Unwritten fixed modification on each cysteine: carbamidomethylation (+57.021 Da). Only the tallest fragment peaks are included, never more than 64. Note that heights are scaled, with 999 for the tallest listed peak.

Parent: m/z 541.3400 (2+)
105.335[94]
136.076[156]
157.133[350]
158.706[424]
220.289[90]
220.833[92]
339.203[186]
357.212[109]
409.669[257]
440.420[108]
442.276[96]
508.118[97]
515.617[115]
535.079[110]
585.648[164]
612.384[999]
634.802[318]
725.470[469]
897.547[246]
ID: ALTALGLAVPR
Est. probability: 0.90
PTMs: none | Chemical formula: C49H88N14O13 | Calculated monoisotopic mass: 1080.6655 Da | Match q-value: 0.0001 | From protein: ATPase family gene 2 protein homolog B (AFG2B, Q9BVQ7) | Measured neutral mass: 1080.665 Da
Marked peaks: 442.276 = y4 | 612.384 = y6 | 725.470 = y7 | 897.547 = y9 | 357.212 = b4 | 339.203 = b4-H2O | 157.133 = a2

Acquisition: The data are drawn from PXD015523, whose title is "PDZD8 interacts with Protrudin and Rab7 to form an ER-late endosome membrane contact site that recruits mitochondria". The sample was taken from Homo sapiens. DSP-crosslinked HCT116 lysates; antibody pull-down on protein G magnetic beads, on-column trypsin digestion, C18 StageTips; 50 cm PepMap column, 140 min gradient, Q Exactive Plus, data-dependent top-10 HCD; MaxQuant/Andromeda peak lists. Sample details: strain: HCT116; material: cells; treatment: DSP crosslinking; extract: immunoprecipitation, on-bead tryptic digest. Enzyme: trypsin. Instrument: Q Exactive Plus. The peak lists were processed by MaxQuant, which moves fragments of known charge to their 1+ m/z.